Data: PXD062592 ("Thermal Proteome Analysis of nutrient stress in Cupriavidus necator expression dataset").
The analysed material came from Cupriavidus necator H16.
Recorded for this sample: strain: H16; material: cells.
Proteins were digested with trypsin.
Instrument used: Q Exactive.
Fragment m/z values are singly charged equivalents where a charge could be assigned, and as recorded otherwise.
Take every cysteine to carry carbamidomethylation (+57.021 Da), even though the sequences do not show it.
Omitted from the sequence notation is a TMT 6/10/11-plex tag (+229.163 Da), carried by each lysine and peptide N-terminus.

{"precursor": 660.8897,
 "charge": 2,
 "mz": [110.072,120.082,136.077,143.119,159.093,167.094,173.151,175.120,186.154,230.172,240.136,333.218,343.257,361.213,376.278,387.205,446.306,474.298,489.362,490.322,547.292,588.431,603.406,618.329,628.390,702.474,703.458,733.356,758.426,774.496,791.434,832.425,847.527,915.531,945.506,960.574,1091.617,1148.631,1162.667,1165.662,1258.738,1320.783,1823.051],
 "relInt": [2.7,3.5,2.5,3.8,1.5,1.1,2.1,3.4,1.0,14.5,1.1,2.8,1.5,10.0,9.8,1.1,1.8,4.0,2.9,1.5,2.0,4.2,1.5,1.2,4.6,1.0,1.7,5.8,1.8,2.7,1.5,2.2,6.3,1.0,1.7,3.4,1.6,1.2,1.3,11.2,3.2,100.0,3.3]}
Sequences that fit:
1) MWADVIK (confidence 99%)
Mods: only the fixed ones; Chemical formula: C56[13C]8H103N11[15N]2O14S; Theoretical neutral mass: 1319.7677 Da; Mass error: -2.2 ppm; Matched intensity: 70%; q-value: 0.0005; Source protein: Probable extra-cytoplasmic solute receptor (H16_A2303, Q0K9C2); Protein positions: 317-323; Species: Cupriavidus necator; Observed mass: 1319.765 Da
Ion assignments: 376.278 [y1], 489.362 [y2], 588.431 [y3], 703.458 [y4], 774.496 [y5], 960.574 [y6], 361.213 [b1], 547.292 [b2], 618.329 [b3], 733.356 [b4], 832.425 [b5], 945.506 [b6], 333.218 [a1], 1320.783 [precursor], 159.093 [imm. W], 230.172 [intact tag]